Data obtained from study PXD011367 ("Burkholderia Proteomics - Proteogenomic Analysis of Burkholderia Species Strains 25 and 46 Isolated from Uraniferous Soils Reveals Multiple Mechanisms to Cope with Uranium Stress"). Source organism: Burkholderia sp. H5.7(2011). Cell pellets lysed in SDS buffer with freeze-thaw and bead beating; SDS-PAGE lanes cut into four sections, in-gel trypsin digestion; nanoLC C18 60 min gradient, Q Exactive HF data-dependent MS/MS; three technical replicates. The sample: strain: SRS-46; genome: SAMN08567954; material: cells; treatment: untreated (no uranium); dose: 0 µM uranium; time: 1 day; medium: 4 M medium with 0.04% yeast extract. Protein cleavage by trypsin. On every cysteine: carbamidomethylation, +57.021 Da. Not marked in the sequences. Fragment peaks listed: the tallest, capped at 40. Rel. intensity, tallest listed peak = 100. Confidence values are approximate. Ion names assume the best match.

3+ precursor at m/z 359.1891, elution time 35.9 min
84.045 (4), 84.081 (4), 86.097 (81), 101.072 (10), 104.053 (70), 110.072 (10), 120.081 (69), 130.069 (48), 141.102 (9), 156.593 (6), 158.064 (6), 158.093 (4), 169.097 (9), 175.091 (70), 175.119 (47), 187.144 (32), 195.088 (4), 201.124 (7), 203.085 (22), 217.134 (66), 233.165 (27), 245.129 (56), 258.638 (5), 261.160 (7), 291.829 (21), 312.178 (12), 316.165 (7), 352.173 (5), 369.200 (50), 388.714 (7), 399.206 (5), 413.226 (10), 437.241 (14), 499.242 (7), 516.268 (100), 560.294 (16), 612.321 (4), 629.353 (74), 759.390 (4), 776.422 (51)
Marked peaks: 175.12 (y1), 312.18 (y2), 156.59 (y2++), 369.20 (y3), 516.27 (y4), 258.64 (y4++), 629.35 (y5), 776.42 (y6), 388.71 (y6++), 437.24 (y7++), 291.83 (y7+++), 203.09 (b2), 560.29 (b5), 158.09 (y1-NH3), 352.17 (y3-NH3), 499.24 (y4-NH3), 612.32 (y5-NH3), 759.39 (y6-NH3), 175.09 (a2), 141.10 (internal AP-CO), 169.10 (internal AP), 195.09 (internal GH), 217.13 (internal PF-CO), 233.17 (internal FI-CO), 245.13 (internal PF), 261.16 (internal FI), 316.17 (internal APF), 86.10 (imm L/I), 104.05 (imm M), 110.07 (imm H), 120.08 (imm F)
Best candidate: MAPFIFGHR
How sure: 99%
Formula: C51H74N14O10S
Mass error: +2.0 ppm
Backbone bonds with an ion: 7 of 8
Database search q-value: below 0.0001
Measured neutral mass: 1074.545 Da
Residues the ladder does not order: M1-A2